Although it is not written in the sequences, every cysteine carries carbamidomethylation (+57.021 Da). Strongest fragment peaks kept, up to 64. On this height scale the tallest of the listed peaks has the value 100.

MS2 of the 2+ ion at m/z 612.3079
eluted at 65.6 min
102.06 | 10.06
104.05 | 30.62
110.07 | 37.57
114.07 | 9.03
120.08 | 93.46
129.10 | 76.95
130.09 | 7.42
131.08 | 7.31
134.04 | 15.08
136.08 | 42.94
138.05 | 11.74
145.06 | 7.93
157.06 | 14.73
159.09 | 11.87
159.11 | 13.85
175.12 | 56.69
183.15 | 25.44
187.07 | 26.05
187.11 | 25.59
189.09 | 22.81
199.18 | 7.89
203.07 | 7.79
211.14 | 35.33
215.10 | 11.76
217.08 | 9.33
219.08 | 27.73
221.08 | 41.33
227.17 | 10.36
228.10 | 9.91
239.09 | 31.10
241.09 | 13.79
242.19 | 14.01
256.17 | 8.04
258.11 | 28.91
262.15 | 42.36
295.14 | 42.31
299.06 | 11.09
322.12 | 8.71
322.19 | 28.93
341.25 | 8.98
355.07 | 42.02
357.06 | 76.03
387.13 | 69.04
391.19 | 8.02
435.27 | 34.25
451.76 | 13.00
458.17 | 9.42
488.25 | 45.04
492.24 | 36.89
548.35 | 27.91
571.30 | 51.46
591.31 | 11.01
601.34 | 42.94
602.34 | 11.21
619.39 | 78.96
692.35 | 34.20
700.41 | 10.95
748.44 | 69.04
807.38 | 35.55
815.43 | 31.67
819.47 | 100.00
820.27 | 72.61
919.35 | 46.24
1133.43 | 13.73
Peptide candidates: {"EGAM(+15.99)AEALLFR": "99%"}
Monoisotopic mass: 1222.6016 Da
Error: -0.3 ppm
Bonds covered: 9 of 10
Assigned peaks:
102.06	a1
104.05	imm(M)
120.08	imm(F)
175.12	y1
187.07	b2
258.11	b3
322.19	y2
387.13	b4-H2O
435.27	y3
458.17	b5-H2O
548.35	y4
619.39	y5
748.44	y6
819.47	y7

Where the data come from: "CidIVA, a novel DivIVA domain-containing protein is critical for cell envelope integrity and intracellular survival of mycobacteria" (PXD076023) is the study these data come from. Conditions of this sample: organism: Mycobacterium smegmatis; material: cell lysate immunoprecipitate; treatment: anti-FLAG pull-down; time: 12 h growth. Enzymatic digestion was performed using trypsin. Instrument: orbitrap (fragmentation by HCD).